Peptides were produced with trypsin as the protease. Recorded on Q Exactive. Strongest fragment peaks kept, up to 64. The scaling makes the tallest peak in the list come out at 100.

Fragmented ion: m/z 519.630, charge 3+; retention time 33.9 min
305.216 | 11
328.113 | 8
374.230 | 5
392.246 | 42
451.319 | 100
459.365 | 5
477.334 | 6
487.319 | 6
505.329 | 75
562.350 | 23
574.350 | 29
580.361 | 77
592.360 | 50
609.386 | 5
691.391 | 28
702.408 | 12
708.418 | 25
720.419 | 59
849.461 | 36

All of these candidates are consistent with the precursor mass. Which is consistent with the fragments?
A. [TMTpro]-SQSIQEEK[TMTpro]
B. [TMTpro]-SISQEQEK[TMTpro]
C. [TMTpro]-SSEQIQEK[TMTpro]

Answer B: [TMTpro]-SISQEQEK[TMTpro]. Matched b and y fragment ions: 4 for A, 8 for B and 5 for C.

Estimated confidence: confident
Annotated peaks:
305.216 intact tag
392.246 b(1)
451.319 y(1)
477.334 a(2)
487.319 b(2)-H2O
505.329 b(2)
562.350 y(2)-H2O
574.350 b(3)-H2O
580.361 y(2)
592.360 b(3)
691.391 y(3)-NH3
702.408 b(4)-H2O
708.418 y(3)
720.419 b(4)
849.461 b(5)